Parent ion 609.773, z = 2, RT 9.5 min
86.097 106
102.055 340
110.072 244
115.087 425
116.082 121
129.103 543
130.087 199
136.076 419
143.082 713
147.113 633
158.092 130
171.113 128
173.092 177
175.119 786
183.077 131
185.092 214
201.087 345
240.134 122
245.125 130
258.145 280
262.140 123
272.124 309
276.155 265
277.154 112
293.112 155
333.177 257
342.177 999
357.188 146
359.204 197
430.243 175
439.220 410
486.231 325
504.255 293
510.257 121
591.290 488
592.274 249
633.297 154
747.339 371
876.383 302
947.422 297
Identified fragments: {"immonium E": 102.06, "a2": 115.09, "b2": 143.08, "y1-17": 158.09, "y1": 175.12, "b3": 272.12, "y4": 504.26, "y5": 633.30, "y6": 747.34, "y7": 876.38, "y8": 947.42}
Candidate peptides:
#1 AAEAENESNQR 99%
Formula: C46H75N17O22 | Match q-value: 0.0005 | Protein match: Kinesin motor domain-containing protein (CELE_T28C6.7, X5M5W2) | Location: 1198-1208 | Organism: Caenorhabditis elegans | Precursor neutral mass: 1217.531 Da | Residues the ladder does not order: S8-Q10

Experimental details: Species listed for the study: Caenorhabditis elegans and Homo sapiens. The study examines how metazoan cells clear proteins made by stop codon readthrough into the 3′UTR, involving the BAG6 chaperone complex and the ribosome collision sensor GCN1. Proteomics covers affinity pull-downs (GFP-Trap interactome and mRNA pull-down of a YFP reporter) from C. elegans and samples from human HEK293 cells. Proteolysis: trypsin. Fragmentation: HCD; instrument: Q Exactive HF.